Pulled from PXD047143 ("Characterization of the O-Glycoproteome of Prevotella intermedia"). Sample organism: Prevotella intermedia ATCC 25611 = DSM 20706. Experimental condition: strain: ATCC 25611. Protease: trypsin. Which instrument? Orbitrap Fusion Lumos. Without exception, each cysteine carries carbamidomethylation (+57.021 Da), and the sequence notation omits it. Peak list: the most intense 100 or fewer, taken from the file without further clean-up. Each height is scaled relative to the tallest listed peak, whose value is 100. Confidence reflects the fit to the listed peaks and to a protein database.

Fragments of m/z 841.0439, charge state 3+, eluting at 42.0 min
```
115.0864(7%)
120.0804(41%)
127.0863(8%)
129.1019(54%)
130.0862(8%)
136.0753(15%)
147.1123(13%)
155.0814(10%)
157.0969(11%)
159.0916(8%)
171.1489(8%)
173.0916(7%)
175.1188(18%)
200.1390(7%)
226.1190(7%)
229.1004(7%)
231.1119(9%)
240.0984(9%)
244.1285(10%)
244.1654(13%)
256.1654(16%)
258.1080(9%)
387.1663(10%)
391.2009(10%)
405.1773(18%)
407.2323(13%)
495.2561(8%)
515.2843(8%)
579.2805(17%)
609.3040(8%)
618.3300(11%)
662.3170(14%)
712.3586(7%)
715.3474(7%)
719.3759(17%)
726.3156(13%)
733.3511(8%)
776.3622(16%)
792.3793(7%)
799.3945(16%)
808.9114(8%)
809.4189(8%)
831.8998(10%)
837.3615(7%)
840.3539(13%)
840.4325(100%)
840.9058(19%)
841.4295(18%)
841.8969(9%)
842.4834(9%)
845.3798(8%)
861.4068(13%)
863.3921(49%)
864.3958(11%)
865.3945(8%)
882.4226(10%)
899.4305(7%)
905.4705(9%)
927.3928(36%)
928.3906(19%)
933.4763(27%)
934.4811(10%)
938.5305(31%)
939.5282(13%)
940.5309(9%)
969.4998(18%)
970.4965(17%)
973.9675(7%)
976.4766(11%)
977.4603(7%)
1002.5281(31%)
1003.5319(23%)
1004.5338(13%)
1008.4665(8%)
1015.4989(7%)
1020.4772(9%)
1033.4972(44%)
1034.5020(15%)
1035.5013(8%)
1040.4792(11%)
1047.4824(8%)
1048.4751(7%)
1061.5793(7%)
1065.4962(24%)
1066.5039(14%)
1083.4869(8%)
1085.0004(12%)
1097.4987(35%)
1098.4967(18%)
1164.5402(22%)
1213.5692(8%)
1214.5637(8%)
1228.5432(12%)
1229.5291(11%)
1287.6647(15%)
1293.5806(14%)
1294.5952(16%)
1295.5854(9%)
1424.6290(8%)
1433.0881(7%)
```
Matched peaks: y1 at 147.1123, y3 at 407.2323, y5 at 579.2805, y6 at 726.3156, y8 at 927.3928, y9 at 1040.4792, y10 at 1097.4987, y11 at 1228.5432, b2 at 200.1390, b6 at 733.3511, b7 at 861.4068, b8 at 1008.4665, b9 at 1065.4962, b11 at 1293.5806, b12 at 1424.6290, y1-18 at 129.1019, y1-17 at 130.0862, y5-64 at 515.2843, y6-64 at 662.3170, y7-64 at 776.3622, y8-64 at 863.3921, y9-64 at 976.4766, y10-64 at 1033.4972, y11-64 at 1164.5402, y12-64 at 1295.5854, b6-18 at 715.3474, b9-18 at 1047.4824, int EQF-18 at 387.1663, int EQF at 405.1773, immonium F at 120.0804, y8-64 isotope at 864.3958, y8-64 2nd isotope at 865.3945, y8 isotope at 928.3906, y10-64 isotope at 1034.5020, y10-64 2nd isotope at 1035.5013, b9 isotope at 1066.5039, y10 isotope at 1098.4967, b11 isotope at 1294.5952
Best hit: AKEQFEQFGPMMGLSNM(+15.99)GDM(+15.99)IK
Reliability: near certain, 99%
Alternatives: none close
Modifications: oxidation on M17 and oxidation on M20 | Chemical formula: C107H169N27O35S4 | Calculated mass: 2520.1157 Da | Explained intensity: 45% | Backbone bonds with an ion: 13 of 21 | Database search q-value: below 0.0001 | Observed mass: 2520.110 Da
Likely also present: KDLIDKFFPNNNAPSVTGAVM(+15.99)PK/3 at m/z 840.44, with b2 at 244.1285, y2 at 244.1654, y3 at 391.2009, y6 at 618.3300, y7 at 719.3759, y9 at 905.4705, y10 at 1002.5281